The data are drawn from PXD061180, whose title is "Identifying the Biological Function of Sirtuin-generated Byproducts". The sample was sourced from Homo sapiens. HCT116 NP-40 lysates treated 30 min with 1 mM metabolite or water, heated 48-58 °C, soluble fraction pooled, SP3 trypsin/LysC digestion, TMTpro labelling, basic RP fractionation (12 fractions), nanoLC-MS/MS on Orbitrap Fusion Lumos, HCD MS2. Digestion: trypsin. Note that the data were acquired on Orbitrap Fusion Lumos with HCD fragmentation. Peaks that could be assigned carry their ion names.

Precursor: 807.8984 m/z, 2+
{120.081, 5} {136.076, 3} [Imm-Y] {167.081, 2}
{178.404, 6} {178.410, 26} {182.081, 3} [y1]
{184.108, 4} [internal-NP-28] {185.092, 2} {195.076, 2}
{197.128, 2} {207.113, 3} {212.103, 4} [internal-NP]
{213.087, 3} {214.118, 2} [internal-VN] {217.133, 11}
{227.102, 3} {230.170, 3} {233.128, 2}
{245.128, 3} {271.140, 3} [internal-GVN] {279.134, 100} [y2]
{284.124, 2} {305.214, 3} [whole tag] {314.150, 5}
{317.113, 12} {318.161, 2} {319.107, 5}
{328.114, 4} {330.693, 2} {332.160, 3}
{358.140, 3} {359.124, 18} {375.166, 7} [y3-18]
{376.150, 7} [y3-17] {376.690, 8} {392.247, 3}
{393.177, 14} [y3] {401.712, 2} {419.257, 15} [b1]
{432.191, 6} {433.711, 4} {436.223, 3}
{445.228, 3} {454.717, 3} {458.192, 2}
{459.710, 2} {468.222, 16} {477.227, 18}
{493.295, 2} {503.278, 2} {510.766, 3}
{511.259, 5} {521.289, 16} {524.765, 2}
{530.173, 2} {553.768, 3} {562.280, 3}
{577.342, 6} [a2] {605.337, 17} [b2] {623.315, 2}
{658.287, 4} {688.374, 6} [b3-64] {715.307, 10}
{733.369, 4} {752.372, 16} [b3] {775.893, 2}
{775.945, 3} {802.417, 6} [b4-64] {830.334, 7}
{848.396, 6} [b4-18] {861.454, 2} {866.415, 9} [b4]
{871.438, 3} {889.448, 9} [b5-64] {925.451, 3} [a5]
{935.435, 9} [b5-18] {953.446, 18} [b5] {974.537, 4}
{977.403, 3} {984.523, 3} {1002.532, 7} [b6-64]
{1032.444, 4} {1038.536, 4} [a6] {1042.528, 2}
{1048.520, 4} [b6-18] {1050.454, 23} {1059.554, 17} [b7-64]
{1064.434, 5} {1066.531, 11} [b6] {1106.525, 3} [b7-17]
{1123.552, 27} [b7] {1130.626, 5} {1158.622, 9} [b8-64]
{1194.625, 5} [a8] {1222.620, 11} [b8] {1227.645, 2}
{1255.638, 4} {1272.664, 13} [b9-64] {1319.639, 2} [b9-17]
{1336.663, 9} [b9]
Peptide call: [TMTpro]-NWM[Oxidation]NSLGVNPY - 99%
Elemental formula: C66[13C]7H108N16[15N]2O21S; Calculated monoisotopic mass: 1613.7833 Da; Precursor error: -0.6 ppm; Share of listed intensity explained: 54%; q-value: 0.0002; Taxon: Homo sapiens; Neutral mass: 1613.782 Da; Specificity: one end was not made by the enzyme; Stretches of unproven order: none